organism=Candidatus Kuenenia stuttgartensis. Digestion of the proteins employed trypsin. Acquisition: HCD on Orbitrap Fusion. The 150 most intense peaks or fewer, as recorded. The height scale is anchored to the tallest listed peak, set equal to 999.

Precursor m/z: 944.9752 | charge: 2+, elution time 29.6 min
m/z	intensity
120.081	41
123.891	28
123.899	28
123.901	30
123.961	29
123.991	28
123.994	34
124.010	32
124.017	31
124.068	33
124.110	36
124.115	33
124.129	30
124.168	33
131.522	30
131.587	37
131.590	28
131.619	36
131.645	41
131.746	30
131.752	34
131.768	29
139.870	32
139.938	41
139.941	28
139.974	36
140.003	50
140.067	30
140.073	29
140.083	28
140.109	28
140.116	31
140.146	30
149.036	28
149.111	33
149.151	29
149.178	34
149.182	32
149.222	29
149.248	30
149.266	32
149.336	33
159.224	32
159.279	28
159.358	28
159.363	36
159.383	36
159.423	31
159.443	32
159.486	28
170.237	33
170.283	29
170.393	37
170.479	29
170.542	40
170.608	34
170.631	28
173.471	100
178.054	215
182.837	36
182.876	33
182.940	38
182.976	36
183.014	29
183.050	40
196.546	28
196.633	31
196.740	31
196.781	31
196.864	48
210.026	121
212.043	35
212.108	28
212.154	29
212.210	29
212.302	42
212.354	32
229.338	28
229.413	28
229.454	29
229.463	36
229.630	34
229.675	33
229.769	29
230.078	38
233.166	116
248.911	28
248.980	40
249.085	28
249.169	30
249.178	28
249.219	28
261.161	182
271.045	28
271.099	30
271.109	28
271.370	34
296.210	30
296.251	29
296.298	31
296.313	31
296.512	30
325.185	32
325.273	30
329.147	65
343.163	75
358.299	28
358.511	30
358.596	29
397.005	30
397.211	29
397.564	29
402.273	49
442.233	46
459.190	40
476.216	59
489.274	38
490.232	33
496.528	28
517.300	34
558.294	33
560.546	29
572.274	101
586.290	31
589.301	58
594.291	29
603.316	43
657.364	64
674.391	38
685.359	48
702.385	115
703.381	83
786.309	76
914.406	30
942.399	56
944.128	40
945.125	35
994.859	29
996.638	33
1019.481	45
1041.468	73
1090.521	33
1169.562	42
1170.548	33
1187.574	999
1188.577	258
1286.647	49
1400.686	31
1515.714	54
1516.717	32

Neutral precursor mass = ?
It comes to 1887.936 Da, via (m/z − 1.00728) × 2.

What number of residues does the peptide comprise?
The peptide is 17 residues long.

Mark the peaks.
402.273 y4, 517.300 y5 +D, 1019.481 y9, 1090.521 y10 +A, 1187.574 y11 +P, 594.291 y11++, 1286.647 y12 +V, 1400.686 y13 +N, 1515.714 y14 +D, 261.161 b2 +FL, 489.274 b4 +ID, 603.316 b5 +N, 702.385 b6 +V, 1170.548 y11-NH3, 586.290 b5-NH3, 685.359 b6-NH3, 1169.562 b11-NH3, 233.166 a2, 674.391 a6, 329.147 DNV internal, 343.163 IDN internal, 442.233 IDNV internal, 120.081 imm F, 1188.577 y11 isotope, 1516.717 y14 isotope

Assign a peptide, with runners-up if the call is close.
  FLIDNVPANSDWDGVVK (near certain)

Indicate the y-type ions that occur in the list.
y4, y5, y9, y10, y11, y12, y13 and y14.

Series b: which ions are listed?
b2, b4, b5 and b6.